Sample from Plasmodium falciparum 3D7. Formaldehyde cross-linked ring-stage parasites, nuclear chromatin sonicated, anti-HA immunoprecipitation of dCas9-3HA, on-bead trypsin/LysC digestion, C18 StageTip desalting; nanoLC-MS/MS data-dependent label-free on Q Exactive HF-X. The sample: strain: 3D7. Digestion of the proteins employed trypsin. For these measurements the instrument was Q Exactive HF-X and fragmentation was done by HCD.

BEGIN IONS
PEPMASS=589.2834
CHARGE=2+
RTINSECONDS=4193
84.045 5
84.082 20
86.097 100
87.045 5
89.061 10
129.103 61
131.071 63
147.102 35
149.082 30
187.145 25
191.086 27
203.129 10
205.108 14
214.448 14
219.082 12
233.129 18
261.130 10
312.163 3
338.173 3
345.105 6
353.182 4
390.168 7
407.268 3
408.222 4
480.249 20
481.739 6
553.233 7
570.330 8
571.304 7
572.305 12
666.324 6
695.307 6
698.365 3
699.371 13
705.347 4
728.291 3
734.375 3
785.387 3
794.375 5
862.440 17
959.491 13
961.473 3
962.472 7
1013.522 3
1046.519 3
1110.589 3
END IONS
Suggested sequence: MSPYEYLFK
Reliability: 99%
Precursor error: -0.2 ppm | Bond coverage: 6 of 8 | Source protein: Ras-related protein Rab-2 (PF3D7_1231100, Q8I5A9) | Position in protein: 1-9 | Protein's organism: Plasmodium falciparum | Residues the ladder does not order: L7-K9
Annotated peaks: 84.05 = imm E-H2O; 84.08 = imm K-NH3; 86.10 = imm L/I; 129.10 = y1-H2O; 191.09 = a2; 219.08 = b2; 390.17 = int. PYE; 407.27 = y3; 480.25 = y7^2; 553.23 = int. PYEY; 570.33 = y4; 699.37 = y5; 862.44 = y6; 959.49 = y7; 1046.52 = y8